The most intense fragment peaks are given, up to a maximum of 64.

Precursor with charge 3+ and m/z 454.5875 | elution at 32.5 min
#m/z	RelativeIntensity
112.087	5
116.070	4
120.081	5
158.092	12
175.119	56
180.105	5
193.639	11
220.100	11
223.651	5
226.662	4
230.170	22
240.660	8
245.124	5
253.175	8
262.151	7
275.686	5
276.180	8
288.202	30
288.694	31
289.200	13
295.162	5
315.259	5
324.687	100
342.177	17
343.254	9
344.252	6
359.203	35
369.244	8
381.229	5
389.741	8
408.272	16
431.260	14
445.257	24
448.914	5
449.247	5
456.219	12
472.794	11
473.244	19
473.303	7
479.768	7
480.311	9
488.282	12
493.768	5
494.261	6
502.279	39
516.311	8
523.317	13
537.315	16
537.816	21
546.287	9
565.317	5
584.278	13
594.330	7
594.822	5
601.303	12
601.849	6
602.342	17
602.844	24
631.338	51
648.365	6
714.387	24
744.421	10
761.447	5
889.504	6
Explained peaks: 175.119 is y1 +R, 262.151 is y2 +S, 359.203 is y3 +P, 180.105 is y3++, 473.244 is y4 +N, 601.303 is y5 +Q, 714.387 is y6 +L, 193.639 is b1++ +[TMT6plex]-R, 648.365 is b3 +FD, 324.687 is b3++, 761.447 is b4 +L, 381.229 is b4++, 889.504 is b5 +Q, 445.257 is b5++, 502.279 is b6++ +N, 158.092 is y1-NH3, 245.124 is y2-NH3, 342.177 is y3-NH3, 456.219 is y4-NH3, 584.278 is y5-NH3, 516.311 is b2-NH3, 631.338 is b3-NH3, 744.421 is b4-NH3, 493.768 is b6-NH3++, 448.914 is precursor-NH3+++, 112.087 is imm R-NH3, 120.081 is imm F, 230.170 is whole tag, 449.247 is precursor-NH3+++ isotope
Best match: [TMT6plex]-RFDLQNPSR (99%)
Modified residues: a TMT 6/10/11-plex tag on the N-terminus
Molecular formula: C56[13C]4H97N18[15N]O17
Calculated mass: 1360.7414 Da
Explained intensity: 59%
Bonds covered: 7 of 8
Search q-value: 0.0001
Stretches of unproven order: F2-D3

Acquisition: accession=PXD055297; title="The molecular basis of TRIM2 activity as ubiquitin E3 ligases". Species listed for the study: Homo sapiens and Mus musculus. The sample: method: TMT isobaric labelling, high pH reversed-phase fractionation, nanoLC-MS/MS DDA; fraction: fraction 11. The proteins underwent trypsin digestion. Peptides were fragmented with HCD.